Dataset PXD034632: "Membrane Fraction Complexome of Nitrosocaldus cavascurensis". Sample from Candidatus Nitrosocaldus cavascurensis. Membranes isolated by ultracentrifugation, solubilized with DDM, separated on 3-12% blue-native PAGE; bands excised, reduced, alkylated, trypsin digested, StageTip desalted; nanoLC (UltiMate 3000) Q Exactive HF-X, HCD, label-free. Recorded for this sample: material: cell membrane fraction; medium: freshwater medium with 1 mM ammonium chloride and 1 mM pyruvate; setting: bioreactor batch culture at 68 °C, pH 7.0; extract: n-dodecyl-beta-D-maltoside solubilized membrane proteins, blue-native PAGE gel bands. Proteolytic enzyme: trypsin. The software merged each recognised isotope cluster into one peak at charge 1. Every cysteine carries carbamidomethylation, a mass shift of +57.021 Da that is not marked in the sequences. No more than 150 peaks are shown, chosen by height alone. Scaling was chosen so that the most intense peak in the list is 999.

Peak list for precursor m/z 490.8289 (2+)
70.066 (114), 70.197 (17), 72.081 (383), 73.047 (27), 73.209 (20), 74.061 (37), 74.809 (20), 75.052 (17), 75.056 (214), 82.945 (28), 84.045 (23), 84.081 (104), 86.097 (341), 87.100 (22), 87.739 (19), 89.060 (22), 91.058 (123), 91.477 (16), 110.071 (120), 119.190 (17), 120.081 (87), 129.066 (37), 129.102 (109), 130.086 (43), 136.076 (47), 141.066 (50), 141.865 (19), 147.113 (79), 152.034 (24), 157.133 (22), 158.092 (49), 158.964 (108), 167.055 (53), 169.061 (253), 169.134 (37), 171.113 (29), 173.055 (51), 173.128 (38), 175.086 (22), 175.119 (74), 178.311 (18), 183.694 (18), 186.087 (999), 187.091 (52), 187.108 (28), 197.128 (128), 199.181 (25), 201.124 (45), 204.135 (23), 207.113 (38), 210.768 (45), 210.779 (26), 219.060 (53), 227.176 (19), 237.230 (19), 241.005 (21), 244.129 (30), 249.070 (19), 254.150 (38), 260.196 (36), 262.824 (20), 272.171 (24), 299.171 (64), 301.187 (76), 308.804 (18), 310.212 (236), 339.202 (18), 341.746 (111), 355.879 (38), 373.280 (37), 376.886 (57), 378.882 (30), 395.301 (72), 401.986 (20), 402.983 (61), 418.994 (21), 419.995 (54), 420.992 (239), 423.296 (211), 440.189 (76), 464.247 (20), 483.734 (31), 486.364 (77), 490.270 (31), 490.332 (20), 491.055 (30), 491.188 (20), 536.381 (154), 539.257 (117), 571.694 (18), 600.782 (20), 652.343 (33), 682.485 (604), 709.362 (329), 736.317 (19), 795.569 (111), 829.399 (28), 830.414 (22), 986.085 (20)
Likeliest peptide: GQIPVLILK
Probability correct: 99%
Molecular formula: C47H85N11O11
Error: +0.2 ppm
Share of listed intensity explained: 57%
From protein: Thermosome subunit (ths, A0A2K5AQY0)
Protein's organism: Candidatus Nitrosocaldus
Neutral mass: 979.643 Da
Peak annotations:
| m/z | ion |
|---|---|
| 147.113 | y1 |
| 260.196 | y2 |
| 373.280 | y3 |
| 486.364 | y4 |
| 682.485 | y6 |
| 341.746 | y6++ |
| 795.569 | y7 |
| 186.087 | b2 |
| 299.171 | b3 |
| 129.102 | y1-H2O |
| 130.086 | y1-NH3 |
| 169.061 | b2-NH3 |
| 158.092 | a2 |
| 169.134 | int(PV-CO) |
| 197.128 | int(PV) |
| 199.181 | int(LI-CO) |
| 227.176 | int(LI) |
| 310.212 | int(IPV) |
| 339.202 | int(QIP) |
| 423.296 | int(IPVL) |
| 536.381 | int(PVLIL) |
| 70.066 | Imm-P |
| 72.081 | Imm-V |
| 84.045 | Imm-Q-NH3 |
| 84.081 | Imm-K-NH3 |
| 86.097 | Imm-L/I |
| 87.100 | Imm-L/I isotope |
| 187.091 | b2 isotope |